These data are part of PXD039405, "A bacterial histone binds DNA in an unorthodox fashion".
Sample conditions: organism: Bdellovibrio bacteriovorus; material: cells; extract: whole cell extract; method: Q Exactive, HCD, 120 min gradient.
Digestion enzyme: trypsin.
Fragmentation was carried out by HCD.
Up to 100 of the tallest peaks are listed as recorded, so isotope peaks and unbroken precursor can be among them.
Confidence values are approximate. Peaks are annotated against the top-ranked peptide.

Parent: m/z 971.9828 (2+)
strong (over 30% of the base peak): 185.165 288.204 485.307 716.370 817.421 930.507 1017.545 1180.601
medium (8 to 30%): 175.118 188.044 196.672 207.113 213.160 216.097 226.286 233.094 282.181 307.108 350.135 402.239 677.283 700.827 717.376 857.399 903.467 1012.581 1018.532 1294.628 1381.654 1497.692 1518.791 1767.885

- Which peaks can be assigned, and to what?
  175.118 -> y1 | 288.204 -> y2 | 716.370 -> y7 | 817.421 -> y8 | 930.507 -> y9 | 1017.545 -> y10 | 1180.601 -> y11 | 1294.628 -> y12 | 1381.654 -> y13 | 213.160 -> b2 | 857.399 -> y16-NH3²⁺ | 282.181 -> b3-H2O | 185.165 -> a2 | 350.135 -> SFD internal | 717.376 -> y7 iso1

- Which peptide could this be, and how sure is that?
  LVSFDSNYSLTGANADIR
Confidence in the match: very strong